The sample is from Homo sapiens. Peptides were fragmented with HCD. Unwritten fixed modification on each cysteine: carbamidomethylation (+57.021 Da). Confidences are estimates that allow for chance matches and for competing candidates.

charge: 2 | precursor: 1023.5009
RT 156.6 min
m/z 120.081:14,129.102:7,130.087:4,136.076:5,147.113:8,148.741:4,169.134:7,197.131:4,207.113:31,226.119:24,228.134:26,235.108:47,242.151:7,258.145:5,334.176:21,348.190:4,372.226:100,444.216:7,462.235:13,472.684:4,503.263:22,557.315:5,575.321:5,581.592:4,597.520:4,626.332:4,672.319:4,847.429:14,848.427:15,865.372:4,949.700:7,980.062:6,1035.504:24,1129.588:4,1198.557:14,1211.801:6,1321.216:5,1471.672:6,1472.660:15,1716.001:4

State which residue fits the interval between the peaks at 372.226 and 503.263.
The difference is 131.037, which corresponds to methionine (M), residue mass 131.040.

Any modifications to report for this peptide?
None.

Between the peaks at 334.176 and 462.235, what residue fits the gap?
It works out to 128.059, which fits glutamine (Q) (residue mass 128.059).

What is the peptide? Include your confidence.
SFVQLSDAYSTGSSLMPQK [99%]

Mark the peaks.
147.11 (y1); 372.23 (y3); 503.26 (y4); 847.43 (y8); 1035.50 (y10); 1198.56 (y11); 1471.67 (y14); 235.11 (b2); 334.18 (b3); 462.24 (b4); 575.32 (b5); 848.43 (b8); 129.10 (y1-H2O); 130.09 (y1-NH3); 258.15 (y2-NH3); 444.22 (b4-H2O); 557.32 (b5-H2O); 207.11 (a2); 226.12 (int PQ); 228.13 (int VQ); 242.15 (int QL); 120.08 (Imm-F); 136.08 (Imm-Y)

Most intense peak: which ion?
m/z 372.226 is labelled y3, which refers to the last 3 residues (PQK), charge 1+.

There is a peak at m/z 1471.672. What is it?
The peak at m/z 1471.672 is y14: the last 14 residues (SDAYSTGSSLMPQK), charge 1+.

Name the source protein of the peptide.
Argininosuccinate lyase (ASL, P04424), residues 269 to 287.